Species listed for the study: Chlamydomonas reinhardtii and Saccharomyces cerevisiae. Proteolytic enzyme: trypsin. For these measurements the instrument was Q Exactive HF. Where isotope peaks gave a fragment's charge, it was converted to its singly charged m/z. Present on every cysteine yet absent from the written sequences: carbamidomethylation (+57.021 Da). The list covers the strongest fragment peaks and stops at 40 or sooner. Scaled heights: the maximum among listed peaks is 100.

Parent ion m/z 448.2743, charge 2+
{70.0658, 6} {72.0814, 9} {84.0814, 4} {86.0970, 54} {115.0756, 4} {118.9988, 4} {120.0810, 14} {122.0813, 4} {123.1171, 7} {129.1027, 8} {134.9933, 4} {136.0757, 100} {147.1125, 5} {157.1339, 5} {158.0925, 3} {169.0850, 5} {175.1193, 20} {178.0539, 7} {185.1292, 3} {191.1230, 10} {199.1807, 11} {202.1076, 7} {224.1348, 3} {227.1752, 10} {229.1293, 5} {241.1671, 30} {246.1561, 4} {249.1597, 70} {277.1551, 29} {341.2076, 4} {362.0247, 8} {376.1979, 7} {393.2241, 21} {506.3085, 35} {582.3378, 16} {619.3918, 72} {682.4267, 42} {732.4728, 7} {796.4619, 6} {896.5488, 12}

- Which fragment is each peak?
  {"y1": 175.1193, "y2": 246.1561, "y3": 393.2241, "y4": 506.3085, "y5": 619.3918, "y6": 732.4728, "b2": 277.1551, "y1-17": 158.0925, "y2-17": 229.1293, "y3-17": 376.1979, "a2": 249.1597, "internal LL-28": 199.1807, "internal LL": 227.1752, "imm L/I": 86.0970, "imm F": 120.0810, "imm Y": 136.0757}

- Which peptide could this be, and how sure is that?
    YLLLFAR (prob. 99%)

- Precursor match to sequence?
  Calculation gives m/z 448.2736, hence an error of +1.5 ppm.

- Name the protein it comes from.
  Initiation-specific alpha-1,6-mannosyltransferase (OCH1, P31755, Saccharomyces cerevisiae), residues 175 to 181.

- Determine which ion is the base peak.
  The peak at m/z 136.0757 is the ion imm Y, which here means the immonium ion of tyrosine.

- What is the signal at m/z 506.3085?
  m/z 506.3085 represents y4, namely the last 4 residues (LFAR), charge 1+.